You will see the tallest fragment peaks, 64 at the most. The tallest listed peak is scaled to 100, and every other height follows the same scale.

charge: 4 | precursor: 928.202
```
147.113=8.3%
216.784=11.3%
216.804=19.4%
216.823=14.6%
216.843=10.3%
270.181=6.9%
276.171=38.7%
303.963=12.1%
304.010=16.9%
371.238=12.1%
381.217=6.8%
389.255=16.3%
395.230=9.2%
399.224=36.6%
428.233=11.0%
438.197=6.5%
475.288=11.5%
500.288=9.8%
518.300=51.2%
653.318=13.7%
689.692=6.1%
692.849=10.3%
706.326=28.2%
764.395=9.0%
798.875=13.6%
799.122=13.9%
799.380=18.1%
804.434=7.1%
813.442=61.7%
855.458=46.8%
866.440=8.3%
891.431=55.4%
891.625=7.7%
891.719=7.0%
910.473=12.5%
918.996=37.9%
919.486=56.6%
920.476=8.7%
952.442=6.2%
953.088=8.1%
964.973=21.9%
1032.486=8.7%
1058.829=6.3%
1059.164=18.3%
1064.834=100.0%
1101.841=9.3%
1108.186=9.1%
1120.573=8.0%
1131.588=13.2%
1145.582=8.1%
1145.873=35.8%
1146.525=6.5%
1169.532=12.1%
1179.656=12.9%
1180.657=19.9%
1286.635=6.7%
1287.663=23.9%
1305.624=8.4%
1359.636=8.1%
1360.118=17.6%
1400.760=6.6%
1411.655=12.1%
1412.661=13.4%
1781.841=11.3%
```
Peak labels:
- y(1), 147.113
- y(5), 475.288
- y(9), 855.458
- y(9)++, 428.233
- y(11), 1120.573
- y(13)++, 692.849
- y(17), 1781.841
- y(17)++, 891.431
- y(29)+++, 1032.486
- y(30)+++, 1064.834
- b(2), 276.171
- b(3), 389.255
- b(4), 518.300
- b(7), 813.442
- b(17)++, 964.973
- b(24)++, 1359.636
- b(25)+++, 952.442
- y(26)-H2O++, 1411.655
- b(3)-H2O, 371.238
- b(4)-H2O, 500.288
- int PPADG, 438.197
Best match: FKLEPPTGDELPARDFDPGQDTYQHPPADGSALK
Match probability: 90%
Monoisotopic mass: 3708.7696 Da | Matched intensity: 45% | Backbone bonds with an ion: 12 of 33 | Protein: Aconitate hydratase, mitochondrial (aco2, Q6PEI6) | Taxon: Danio rerio | Measured neutral mass: 3708.779 Da | Residues the ladder does not order: F1-K2, P6-T7, G8-D17, P18-D21, T22-Y23, P26-D29, G30-L33

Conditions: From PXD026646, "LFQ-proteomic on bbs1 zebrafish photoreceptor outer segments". The analysed material came from Danio rerio. Peptides were produced with trypsin as the protease. The peptide ions were fragmented by HCD; the mass spectrometer was Q Exactive HF.